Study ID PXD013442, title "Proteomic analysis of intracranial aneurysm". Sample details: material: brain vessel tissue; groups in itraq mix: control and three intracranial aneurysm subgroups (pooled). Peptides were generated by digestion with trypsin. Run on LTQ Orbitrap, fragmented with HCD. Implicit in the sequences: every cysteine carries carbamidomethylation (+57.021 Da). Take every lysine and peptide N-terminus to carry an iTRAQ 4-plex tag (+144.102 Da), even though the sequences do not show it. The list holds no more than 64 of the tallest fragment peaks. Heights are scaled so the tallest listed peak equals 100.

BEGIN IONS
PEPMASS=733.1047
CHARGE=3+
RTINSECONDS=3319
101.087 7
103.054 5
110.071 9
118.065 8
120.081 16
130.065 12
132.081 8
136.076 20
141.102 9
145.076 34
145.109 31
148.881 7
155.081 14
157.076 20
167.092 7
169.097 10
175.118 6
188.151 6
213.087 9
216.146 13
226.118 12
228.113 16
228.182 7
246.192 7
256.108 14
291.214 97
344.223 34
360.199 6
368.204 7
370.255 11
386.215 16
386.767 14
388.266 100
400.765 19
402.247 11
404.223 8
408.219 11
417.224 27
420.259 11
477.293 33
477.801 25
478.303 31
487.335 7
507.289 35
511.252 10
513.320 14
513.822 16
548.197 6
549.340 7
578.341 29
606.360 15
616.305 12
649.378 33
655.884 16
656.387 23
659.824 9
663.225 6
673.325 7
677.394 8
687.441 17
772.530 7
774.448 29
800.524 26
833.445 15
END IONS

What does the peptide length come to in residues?
18 residues long.

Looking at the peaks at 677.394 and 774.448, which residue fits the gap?
Observed difference: 97.054. Matching residue: proline (P). Residue mass: 97.053.

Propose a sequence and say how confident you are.
KGVNLPGAAVDLPAVSEK
Assignment confidence: very strong

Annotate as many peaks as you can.
ion	m/z
whole tag	145.109
int PGA	226.118
y1+	291.214
b4++	344.223
b5++	400.765
y2-H2O+	402.247
y2+	420.259
b7++	477.801
y3+	507.289
int PGAAVD	511.252
b8++	513.320
b8++ iso1	513.822
y4+	606.360
b11++	655.884
b11++ iso1	656.387
y5+	677.394
b4+	687.441
a5+	772.530
y6+	774.448
b5+	800.524